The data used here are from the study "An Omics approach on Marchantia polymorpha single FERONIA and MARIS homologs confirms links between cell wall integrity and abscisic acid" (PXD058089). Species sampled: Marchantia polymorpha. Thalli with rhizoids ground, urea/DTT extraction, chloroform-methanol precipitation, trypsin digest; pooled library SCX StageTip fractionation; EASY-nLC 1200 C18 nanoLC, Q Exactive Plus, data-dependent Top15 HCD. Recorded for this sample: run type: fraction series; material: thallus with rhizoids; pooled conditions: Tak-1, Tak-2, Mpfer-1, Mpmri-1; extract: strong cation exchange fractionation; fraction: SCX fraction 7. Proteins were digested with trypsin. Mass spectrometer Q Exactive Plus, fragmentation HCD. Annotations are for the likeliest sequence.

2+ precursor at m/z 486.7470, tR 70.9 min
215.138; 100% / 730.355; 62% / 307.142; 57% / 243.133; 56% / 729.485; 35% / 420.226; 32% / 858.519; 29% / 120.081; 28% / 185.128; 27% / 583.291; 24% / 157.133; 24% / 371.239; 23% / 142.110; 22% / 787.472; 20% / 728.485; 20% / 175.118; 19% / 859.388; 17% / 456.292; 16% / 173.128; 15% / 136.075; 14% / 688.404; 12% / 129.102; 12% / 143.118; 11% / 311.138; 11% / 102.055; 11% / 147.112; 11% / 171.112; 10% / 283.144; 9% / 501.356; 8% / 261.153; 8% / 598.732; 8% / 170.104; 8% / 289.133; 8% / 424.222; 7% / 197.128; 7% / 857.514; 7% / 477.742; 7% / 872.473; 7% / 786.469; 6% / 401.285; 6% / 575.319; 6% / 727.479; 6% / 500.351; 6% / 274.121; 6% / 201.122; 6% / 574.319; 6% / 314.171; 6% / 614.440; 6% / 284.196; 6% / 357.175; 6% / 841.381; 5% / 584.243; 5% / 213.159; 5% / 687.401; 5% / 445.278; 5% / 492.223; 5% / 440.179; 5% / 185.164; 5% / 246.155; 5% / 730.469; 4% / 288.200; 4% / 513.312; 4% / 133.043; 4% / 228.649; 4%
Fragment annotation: 147.112: y1, 307.142: y2, 420.226: y3, 583.291: y4, 730.355: y5, 243.133: b2, 129.102: y1-H2O, 289.133: y2-H2O, 841.381: y6-H2O, 215.138: a2, 477.742: precursor-H2O^2, 274.121: LC(+57.02) internal, 283.144: FY-CO internal, 311.138: FY internal, 424.222: FYL internal, 440.179: EFY internal, 102.055: Imm-E, 120.081: Imm-F, 133.043: Imm-C(cam), 136.075: Imm-Y
First choice: IEFYLC(+57.02)K, probability 70% or LEFYLC(+57.02)K, probability 30%
Another precursor seems to contribute: IAVLEALNK, charge 2, m/z 485.80; its peaks: 185.128: b2, 261.153: y2, 284.196: b3, 445.278: y4, 574.319: y5, 687.401: y6, 786.469: y7